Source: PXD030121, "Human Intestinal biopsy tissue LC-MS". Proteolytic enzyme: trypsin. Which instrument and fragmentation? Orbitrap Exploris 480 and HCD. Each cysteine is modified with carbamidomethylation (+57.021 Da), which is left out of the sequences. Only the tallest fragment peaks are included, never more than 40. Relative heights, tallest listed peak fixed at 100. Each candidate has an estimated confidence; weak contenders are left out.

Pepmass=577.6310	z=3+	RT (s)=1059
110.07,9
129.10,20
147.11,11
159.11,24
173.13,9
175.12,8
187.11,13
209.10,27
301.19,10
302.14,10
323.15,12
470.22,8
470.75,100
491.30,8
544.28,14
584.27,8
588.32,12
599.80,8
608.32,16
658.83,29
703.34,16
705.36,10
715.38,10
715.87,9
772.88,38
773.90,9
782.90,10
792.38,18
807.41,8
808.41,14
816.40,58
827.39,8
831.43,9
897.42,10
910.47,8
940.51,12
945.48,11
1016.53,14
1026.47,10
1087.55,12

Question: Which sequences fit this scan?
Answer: VSDLTQAANKN(deam)NDALR
Confidence in the match: fairly high, 95%

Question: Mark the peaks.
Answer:
175.12 → y1+
588.32 → y5+
703.34 → y6+
831.43 → y7+
945.48 → y8+
1016.53 → y9+
1087.55 → y10+
544.28 → y10++
608.32 → y11++
658.83 → y12++
715.38 → y13++
772.88 → y14++
816.40 → y15++
187.11 → b2+
302.14 → b3+
599.80 → y11-NH3++
807.41 → y15-H2O++
159.11 → a2+

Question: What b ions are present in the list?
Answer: b2 and b3.

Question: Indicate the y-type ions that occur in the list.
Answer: y1, y5, y6, y7, y8, y9, y10, y11, y12, y13, y14 and y15.

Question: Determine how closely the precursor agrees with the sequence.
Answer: The calculated m/z comes out at 577.6271, for an error of +6.7 ppm.

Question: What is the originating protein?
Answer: Desmin (DES, P17661), residues 300 to 315.